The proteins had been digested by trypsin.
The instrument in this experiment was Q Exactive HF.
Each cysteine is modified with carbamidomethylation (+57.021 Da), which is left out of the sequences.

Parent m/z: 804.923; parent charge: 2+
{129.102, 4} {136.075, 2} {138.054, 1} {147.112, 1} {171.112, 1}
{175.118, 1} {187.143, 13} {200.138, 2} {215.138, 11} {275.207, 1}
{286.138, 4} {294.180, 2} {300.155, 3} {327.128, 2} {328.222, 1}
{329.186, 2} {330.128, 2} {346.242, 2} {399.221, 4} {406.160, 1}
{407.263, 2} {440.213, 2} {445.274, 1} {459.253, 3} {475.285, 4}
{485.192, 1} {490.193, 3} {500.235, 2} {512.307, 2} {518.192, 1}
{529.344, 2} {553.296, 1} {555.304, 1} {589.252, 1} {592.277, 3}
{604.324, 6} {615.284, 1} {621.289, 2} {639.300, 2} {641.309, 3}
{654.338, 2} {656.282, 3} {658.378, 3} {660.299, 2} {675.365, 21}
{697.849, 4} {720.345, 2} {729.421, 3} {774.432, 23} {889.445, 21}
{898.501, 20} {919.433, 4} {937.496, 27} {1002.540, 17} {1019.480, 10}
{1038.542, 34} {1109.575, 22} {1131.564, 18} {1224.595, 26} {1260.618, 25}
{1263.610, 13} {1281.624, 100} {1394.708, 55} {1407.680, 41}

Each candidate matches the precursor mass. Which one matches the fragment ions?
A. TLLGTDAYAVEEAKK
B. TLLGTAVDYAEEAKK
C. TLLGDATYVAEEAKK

Pick C, TLLGDATYVAEEAKK. Ion types: b and y; matched: 15 for A, 14 for B and 18 for C.

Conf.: confident, 99%
Identified fragments: 129.102: y1-H2O, 136.075: Y immonium, 147.112: y1, 171.112: LG internal, 187.143: a2, 200.138: AK internal, 215.138: b2, 275.207: y2, 286.138: LGD internal, 300.155: VAE internal, 328.222: b3, 330.128: AEE internal, 346.242: y3, 399.221: LLGD internal, 475.285: y4, 553.296: b6-H2O, 604.324: y5, 641.309: y12(2+), 654.338: b7-H2O, 675.365: y6, 697.849: y13(2+), 774.432: y7, 937.496: y8, 1038.542: y9, 1109.575: y10, 1224.595: y11, 1263.610: b12, 1281.624: y12, 1394.708: y13